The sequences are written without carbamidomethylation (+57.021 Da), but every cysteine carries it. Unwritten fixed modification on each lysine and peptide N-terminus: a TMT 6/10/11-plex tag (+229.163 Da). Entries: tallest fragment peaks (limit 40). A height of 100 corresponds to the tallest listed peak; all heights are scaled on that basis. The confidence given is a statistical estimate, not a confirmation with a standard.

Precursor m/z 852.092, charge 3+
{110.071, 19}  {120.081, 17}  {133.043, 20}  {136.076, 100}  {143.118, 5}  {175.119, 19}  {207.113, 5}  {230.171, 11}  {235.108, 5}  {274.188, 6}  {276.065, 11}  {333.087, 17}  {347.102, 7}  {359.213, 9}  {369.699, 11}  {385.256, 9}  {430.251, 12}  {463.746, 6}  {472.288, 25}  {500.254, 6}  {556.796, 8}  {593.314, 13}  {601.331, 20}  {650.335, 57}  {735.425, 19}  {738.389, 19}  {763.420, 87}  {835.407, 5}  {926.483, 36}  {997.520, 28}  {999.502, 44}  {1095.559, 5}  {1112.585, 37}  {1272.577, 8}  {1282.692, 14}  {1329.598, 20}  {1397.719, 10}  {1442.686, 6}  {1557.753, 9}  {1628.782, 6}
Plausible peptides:
- EAYGIYACN(deam)GILFNHESPLR	near certain, 99%
Modifications: deamidation on N9
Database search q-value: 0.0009
Order not shown by the fragments: F13-N14, P18-L19
Ions assigned:
ion	m/z
imm Y	136.076
b5	763.420
b4	650.335
y8	999.502
y9	1112.585
b6	926.483
b7	997.520
y4	472.288
y5	601.331
imm C(cam)	133.043
b10	1329.598
a5	735.425
y6	738.389
y1	175.119
imm H	110.071
int CN(deam)G	333.087
imm F	120.081
y11	1282.692
b3	593.314
b2	430.251
int CN(deam)	276.065
tag ion	230.171
y6²⁺	369.699
y12	1397.719
b1	359.213
y3	385.256
y13	1557.753
b9	1272.577
y9²⁺	556.796
int ACN(deam)	347.102
b11	1442.686
y14	1628.782
y8²⁺	500.254
int AY	235.108
y7-NH3	835.407
int AY-CO	207.113
y9-NH3	1095.559

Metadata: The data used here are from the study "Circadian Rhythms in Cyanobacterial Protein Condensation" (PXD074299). The sample analysed here came from Synechococcus elongatus PCC 7942 = FACHB-805. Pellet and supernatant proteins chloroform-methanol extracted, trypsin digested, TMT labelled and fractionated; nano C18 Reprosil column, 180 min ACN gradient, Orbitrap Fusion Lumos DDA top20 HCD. Enzyme: trypsin. Acquisition details: instrument Orbitrap Fusion Lumos, fragmentation HCD.